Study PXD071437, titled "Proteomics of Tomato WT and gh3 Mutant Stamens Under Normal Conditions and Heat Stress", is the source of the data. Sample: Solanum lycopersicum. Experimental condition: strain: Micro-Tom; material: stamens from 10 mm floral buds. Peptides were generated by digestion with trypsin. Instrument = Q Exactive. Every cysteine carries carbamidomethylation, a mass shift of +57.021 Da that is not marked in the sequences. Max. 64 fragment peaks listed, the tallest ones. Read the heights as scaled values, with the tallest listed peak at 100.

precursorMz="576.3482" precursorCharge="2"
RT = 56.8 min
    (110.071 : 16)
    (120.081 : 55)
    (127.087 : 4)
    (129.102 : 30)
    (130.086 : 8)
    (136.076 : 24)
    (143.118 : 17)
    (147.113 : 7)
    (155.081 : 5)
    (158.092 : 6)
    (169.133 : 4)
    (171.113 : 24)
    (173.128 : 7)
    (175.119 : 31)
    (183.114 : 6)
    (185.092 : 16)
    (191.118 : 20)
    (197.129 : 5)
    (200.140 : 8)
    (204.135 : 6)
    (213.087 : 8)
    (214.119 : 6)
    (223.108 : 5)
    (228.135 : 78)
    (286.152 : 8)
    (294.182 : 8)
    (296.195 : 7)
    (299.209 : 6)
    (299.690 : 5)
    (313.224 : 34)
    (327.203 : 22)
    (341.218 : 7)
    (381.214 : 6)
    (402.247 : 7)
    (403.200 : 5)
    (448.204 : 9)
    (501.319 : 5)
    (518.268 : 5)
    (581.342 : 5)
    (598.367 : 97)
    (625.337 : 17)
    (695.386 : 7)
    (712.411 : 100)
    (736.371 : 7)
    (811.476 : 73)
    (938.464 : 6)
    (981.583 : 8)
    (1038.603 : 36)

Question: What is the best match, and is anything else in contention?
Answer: IGGLVNPVVQR, 99%

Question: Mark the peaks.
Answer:
175.119	y1
402.247	y3
501.319	y4
598.367	y5
299.690	y5^2
712.411	y6
811.476	y7
981.583	y9
1038.603	y10
171.113	b2
228.135	b3
341.218	b4
158.092	y1-17
286.152	y2-17
581.342	y5-17
695.386	y6-17
143.118	a2
200.140	a3
313.224	a4
169.133	internal PV-28
197.129	internal PV
214.119	internal VN
296.195	internal PVV
327.203	internal LVN